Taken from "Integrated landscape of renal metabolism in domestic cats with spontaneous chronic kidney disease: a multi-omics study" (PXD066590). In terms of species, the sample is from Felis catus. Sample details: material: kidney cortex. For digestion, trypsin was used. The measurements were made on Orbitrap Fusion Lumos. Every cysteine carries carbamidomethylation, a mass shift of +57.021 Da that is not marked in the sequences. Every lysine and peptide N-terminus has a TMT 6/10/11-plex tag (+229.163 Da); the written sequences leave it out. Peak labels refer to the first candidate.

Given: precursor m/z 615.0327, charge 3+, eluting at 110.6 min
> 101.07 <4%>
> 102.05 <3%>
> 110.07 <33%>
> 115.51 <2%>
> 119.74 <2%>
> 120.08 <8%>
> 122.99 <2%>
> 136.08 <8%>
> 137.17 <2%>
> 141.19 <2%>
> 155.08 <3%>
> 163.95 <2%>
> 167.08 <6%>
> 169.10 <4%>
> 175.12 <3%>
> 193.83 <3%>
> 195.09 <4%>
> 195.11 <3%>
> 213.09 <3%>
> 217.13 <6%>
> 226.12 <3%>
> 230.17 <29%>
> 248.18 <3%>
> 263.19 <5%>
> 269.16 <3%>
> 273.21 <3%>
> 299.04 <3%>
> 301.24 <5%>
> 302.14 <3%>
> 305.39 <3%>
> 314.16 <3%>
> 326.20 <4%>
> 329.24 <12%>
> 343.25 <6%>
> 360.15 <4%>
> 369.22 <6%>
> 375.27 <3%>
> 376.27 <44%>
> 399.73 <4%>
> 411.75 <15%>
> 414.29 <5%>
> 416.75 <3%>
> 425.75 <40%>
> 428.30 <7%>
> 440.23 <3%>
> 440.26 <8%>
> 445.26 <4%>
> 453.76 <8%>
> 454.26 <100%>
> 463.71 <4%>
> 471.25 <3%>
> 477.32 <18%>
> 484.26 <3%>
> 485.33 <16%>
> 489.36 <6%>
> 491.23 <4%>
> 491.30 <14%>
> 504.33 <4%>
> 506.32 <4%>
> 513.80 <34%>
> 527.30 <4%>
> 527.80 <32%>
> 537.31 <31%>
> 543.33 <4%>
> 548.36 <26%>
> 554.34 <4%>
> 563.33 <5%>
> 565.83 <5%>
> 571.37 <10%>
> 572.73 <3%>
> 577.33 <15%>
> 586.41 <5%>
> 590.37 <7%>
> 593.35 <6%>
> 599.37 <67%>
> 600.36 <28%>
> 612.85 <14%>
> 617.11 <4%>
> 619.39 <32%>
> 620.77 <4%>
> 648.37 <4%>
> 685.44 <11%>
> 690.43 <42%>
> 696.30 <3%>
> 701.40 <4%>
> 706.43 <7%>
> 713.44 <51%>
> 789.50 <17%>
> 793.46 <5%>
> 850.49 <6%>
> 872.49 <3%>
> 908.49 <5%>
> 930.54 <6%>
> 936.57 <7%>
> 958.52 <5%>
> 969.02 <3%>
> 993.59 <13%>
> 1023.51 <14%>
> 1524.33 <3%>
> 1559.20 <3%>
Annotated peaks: 102.05 immonium E | 110.07 immonium H | 120.08 immonium F | 195.09 int(HG) | 230.17 intact tag | 273.21 a1 | 376.27 y1 | 414.29 b2 | 416.75 b6-H2O(2+) | 425.75 b6(2+) | 445.26 b7-H2O(2+) | 454.26 b7(2+) | 477.32 y2 | 527.80 b8(2+) | 543.33 b3 | 548.36 y3 | 565.83 y9(2+) | 577.33 b9(2+) | 600.36 b4 | 612.85 b10(2+) | 619.39 y4 | 648.37 b11(2+) | 685.44 a5 | 690.43 y5 | 713.44 b5 | 789.50 y6 | 850.49 b6 | 936.57 y7 | 993.59 y8
Best candidate: ALEGLHGFVAAATK
Certainty: high
Elemental formula: C79[13C]8H141N19[15N]2O22
Mass error: -0.3 ppm
Bond coverage: 12 of 13
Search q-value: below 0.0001
Protein: Plectin (PYGM, A0ABI7VTX6)
Taxon: Felis catus
Neutral mass: 1842.076 Da
Order not fixed by the main ion series: A1-L2